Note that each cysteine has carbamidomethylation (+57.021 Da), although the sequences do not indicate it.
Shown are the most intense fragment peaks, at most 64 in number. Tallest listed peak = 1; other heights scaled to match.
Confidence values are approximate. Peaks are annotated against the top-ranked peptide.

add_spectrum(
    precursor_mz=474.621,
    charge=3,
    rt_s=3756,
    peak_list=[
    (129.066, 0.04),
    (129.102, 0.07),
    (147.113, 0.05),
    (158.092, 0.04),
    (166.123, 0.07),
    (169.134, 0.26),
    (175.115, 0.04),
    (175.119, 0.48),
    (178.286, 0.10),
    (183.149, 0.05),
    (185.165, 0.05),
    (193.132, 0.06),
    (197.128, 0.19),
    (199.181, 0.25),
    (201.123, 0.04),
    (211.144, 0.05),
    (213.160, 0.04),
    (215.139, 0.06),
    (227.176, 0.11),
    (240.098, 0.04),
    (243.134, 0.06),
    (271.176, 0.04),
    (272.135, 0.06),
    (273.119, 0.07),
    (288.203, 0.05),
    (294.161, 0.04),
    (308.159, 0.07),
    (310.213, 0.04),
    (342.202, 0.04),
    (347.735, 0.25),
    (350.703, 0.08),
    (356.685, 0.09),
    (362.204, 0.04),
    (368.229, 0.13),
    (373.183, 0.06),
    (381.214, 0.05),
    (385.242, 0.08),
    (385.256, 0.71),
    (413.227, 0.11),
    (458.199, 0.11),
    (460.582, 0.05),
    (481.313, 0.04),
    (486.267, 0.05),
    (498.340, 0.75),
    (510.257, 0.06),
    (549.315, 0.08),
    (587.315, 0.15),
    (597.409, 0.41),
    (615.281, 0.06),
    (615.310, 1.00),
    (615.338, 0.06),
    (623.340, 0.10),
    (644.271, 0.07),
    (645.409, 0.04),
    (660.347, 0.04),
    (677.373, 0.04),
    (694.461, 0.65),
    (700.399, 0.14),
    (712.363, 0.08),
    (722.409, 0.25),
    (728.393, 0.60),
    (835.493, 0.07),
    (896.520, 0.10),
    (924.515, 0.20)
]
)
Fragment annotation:
175.119	y1 +R
288.203	y2 +L
385.256	y3 +P
193.132	y3²⁺
498.340	y4 +L
597.409	y5 +V
694.461	y6 +P
347.735	y6²⁺
373.183	b3 +SER
486.267	b4 +I
615.310	b5 +E
308.159	b5²⁺
728.393	b6 +I
413.227	b7²⁺ +P
924.515	b8 +V
158.092	y1-NH3
271.176	y2-NH3
368.229	y3-NH3
481.313	y4-NH3
587.315	a5
700.399	a6
896.520	a8
169.134	internal-PV-CO
183.149	internal-IP-CO
185.165	internal-VL-CO
197.128	internal-PV
211.144	internal-IP
213.160	internal-VL
215.139	internal-IE-CO
243.134	internal-IE
310.213	internal-IPV
Top hit: SERIEIPVLPLR
Match probability: 0.99
Mods: none | Molecular formula: C64H112N18O18 | Calculated mass: 1420.8402 Da | Share of listed intensity explained: 74% | Species: Escherichia coli

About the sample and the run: Organism(s): Escherichia coli. Recorded for this sample: run type: fraction series; strain: K12; material: affinity pull-down eluate from cell lysate; genotype: SPA-tagged nusG; treatment: anti-FLAG pull-down, bait NusG; extract: sulfo-SDA crosslinked tryptic peptides, peptide size exclusion fraction; fraction: SEC fraction 10. Peptides were generated by digestion with trypsin. The instrument was Orbitrap Fusion Lumos.